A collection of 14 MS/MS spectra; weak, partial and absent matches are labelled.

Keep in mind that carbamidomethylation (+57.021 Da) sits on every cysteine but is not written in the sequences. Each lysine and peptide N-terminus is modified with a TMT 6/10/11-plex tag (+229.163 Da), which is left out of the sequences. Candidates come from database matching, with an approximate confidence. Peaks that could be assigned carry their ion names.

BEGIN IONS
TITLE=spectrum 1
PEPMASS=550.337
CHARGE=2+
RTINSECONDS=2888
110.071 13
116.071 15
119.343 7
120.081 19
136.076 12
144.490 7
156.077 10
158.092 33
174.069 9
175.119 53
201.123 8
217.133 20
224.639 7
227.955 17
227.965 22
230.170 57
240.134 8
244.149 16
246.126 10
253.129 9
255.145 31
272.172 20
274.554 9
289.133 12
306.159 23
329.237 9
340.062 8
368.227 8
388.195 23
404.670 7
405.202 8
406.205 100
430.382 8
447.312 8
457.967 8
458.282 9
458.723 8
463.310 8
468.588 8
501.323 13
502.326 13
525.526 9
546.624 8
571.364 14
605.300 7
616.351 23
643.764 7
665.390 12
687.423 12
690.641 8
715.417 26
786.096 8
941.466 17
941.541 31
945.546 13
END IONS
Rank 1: no peptide assigned
Observed mass: 1098.659 Da

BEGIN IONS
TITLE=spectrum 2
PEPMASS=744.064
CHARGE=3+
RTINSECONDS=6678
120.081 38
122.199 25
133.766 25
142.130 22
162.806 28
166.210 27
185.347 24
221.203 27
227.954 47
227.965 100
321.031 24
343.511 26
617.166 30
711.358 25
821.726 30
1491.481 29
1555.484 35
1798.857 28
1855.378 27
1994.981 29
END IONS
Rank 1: not identified
Observed mass: 2229.170 Da

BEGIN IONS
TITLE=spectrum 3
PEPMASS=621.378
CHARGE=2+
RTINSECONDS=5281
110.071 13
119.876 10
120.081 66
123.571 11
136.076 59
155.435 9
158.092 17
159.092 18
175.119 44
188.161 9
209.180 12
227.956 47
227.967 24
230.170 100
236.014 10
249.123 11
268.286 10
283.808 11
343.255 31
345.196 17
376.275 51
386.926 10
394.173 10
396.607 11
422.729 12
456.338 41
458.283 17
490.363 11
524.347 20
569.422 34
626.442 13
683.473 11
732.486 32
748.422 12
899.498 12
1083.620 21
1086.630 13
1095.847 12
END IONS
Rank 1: no confident match
Observed mass: 1240.741 Da

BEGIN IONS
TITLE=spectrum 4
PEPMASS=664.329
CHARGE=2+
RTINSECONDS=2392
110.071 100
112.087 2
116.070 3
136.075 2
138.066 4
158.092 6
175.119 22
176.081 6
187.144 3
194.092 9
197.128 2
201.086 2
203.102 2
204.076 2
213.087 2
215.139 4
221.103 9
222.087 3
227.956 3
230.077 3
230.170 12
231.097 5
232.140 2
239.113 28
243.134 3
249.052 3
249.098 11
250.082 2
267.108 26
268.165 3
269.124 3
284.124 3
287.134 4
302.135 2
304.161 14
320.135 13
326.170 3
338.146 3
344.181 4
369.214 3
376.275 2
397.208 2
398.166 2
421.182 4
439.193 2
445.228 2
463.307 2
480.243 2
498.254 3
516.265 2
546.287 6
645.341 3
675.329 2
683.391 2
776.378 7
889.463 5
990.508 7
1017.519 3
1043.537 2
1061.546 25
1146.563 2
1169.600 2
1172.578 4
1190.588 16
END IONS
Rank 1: unknown
Observed mass: 1326.643 Da

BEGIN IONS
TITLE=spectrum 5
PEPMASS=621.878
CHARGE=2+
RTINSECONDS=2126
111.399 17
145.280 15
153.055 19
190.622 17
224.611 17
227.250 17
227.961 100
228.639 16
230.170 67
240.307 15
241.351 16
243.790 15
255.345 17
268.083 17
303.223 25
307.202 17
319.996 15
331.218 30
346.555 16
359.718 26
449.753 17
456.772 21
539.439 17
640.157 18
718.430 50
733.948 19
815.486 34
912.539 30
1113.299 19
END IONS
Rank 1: unknown
Observed mass: 1241.741 Da

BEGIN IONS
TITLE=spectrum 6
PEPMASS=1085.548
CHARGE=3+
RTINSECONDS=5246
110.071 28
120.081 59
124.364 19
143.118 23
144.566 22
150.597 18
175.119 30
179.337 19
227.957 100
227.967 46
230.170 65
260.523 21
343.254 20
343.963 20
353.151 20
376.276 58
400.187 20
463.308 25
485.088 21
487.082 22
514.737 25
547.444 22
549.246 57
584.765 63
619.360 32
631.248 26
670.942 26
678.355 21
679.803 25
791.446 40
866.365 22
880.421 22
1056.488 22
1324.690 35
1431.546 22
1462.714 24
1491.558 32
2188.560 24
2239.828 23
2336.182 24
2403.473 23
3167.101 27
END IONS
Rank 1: no confident match
Observed mass: 3253.622 Da

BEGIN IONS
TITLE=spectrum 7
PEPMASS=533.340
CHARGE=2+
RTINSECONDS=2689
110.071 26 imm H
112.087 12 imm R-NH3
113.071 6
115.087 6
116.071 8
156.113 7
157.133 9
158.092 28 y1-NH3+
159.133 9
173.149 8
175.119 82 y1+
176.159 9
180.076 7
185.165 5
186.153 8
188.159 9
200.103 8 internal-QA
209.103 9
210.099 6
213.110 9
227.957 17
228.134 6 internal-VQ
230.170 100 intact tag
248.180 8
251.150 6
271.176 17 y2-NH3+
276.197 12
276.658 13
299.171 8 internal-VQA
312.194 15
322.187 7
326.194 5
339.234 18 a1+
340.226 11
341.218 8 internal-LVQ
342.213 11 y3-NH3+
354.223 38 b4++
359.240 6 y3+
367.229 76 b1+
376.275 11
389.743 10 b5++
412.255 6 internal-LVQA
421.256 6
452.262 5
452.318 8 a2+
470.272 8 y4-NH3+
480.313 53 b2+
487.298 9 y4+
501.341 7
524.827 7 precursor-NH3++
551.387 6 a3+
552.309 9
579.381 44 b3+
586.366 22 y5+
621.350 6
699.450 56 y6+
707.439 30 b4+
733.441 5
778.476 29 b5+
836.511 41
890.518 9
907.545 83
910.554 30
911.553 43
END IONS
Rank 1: HLVQALR, 0.80; else another sequence or form, 0.20
Observed mass: 1064.665 Da

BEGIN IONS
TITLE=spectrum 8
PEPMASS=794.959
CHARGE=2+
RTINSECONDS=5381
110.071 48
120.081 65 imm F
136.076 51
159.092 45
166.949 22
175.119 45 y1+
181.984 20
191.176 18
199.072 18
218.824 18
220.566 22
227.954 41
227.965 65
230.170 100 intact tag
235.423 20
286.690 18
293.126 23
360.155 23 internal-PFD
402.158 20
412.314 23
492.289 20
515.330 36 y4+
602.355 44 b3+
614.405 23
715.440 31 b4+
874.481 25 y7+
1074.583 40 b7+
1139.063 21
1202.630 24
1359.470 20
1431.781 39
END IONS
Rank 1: LCVLPFDLQVR, 0.70; else another sequence or form, 0.30
Observed mass: 1587.903 Da

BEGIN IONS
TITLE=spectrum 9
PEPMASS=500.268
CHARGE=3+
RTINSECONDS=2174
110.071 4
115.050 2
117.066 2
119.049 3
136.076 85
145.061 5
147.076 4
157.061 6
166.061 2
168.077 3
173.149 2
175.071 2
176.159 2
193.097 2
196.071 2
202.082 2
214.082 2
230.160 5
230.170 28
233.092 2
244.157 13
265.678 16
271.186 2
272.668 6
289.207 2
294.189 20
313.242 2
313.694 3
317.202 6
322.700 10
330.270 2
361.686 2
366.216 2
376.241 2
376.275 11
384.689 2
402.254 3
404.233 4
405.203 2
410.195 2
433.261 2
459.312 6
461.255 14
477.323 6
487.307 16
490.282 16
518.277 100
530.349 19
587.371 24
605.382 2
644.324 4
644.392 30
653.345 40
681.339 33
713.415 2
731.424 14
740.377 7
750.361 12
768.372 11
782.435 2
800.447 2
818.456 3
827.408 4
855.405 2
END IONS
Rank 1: none found
Observed mass: 1497.782 Da

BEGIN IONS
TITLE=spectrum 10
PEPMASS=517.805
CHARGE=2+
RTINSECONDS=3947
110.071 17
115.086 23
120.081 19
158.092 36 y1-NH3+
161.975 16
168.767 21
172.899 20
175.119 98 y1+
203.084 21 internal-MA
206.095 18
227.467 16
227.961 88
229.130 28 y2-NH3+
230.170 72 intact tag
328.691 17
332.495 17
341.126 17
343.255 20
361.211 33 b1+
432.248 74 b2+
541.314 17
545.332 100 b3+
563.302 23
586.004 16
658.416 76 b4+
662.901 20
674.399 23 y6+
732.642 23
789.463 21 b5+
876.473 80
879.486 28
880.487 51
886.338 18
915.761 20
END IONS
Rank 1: MAILMAR, 0.90
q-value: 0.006; Protein: Vinculin (Vinc, O46037); Observed mass: 1033.595 Da; Stretches of unproven order: none

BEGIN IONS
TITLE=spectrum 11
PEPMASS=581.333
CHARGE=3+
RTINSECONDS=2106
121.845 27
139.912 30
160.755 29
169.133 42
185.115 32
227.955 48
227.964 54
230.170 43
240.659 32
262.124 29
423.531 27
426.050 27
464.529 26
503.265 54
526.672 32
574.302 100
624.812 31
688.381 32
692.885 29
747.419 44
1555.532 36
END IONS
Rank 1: no peptide assigned
Observed mass: 1740.977 Da

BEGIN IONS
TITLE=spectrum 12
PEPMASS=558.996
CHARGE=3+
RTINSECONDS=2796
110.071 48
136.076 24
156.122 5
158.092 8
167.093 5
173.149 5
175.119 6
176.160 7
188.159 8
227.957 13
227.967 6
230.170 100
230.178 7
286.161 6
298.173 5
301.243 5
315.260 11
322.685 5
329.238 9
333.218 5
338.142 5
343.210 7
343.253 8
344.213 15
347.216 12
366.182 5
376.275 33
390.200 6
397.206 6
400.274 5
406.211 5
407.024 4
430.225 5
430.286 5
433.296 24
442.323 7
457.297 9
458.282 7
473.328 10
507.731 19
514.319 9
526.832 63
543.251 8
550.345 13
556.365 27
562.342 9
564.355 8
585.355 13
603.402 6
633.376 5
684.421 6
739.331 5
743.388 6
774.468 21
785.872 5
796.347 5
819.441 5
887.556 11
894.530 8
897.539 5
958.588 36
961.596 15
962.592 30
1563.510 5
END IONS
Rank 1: unassigned
Observed mass: 1673.966 Da

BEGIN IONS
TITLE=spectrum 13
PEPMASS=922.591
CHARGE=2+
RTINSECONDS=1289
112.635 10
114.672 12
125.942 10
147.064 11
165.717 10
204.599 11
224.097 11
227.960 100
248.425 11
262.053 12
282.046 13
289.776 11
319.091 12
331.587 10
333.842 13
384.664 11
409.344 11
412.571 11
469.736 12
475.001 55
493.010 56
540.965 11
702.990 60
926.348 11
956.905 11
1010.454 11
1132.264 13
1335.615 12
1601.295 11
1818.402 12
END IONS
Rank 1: none found
Observed mass: 1843.167 Da

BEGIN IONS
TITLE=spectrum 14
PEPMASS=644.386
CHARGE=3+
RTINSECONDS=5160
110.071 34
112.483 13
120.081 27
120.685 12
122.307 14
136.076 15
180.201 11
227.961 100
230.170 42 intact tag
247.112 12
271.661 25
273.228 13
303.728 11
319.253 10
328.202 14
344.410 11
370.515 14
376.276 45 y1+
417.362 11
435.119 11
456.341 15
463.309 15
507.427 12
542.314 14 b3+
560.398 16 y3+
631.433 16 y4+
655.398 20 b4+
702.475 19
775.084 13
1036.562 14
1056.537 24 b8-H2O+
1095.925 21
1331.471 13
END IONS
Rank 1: QSPICTASLLAALK, 0.90
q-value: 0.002; Protein: HEAT repeat-containing protein 1 homolog (Heatr1, Q9VM75); Observed mass: 1930.136 Da; Stretches of unproven order: Q1-P3, C5-L10, A12-L13

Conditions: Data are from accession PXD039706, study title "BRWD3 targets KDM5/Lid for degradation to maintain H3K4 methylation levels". The sample was obtained from Drosophila melanogaster. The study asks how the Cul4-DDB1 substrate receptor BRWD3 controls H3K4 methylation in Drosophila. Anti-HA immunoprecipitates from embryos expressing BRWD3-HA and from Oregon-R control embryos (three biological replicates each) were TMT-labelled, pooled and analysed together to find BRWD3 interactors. 18-24 h embryos lysed in NP40 buffer; anti-HA magnetic bead IP; methanol/chloroform precipitation, trypsin digestion, TMT10plex labelling, pooled; MudPIT (C18/SCX) nanoLC-MS/MS with data-dependent HCD on Orbitrap. Sample conditions: material: embryos; time: 18-24 h after egg laying; extract: anti-HA immunoprecipitation; mixed conditions: BRWD3-HA IP and Oregon-R control IP, 3 replicates each. Digestion: trypsin. Run on Orbitrap Fusion, fragmented with HCD.